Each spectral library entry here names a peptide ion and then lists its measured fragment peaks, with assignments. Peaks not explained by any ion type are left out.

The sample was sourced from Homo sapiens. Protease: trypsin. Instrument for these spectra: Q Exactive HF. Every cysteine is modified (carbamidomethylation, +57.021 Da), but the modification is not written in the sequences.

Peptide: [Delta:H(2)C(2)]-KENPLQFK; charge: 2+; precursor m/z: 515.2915
101.071: 0.299 Imm-Q
102.055: 0.054 Imm-E
120.081: 0.625 Imm-F
127.123: 0.191 a1
129.102: 1.000 y1-H2O
130.086: 0.335 y1-NH3
147.113: 0.510 y1
155.117: 0.213 b1
256.165: 0.056 a2
284.160: 0.090 b2
294.183: 0.286 y2
339.203: 0.088 PLQ internal
381.177: 0.265 b3-NH3
398.201: 0.255 b3
405.212: 0.189 y3-NH3
506.777: 0.297 precursor-NH3++
591.310: 0.196 b5-NH3
608.335: 0.259 b5
632.372: 0.138 y5
719.364: 0.164 b6-NH3
736.397: 0.065 b6
746.427: 0.120 y6
Estimated probability: 0.90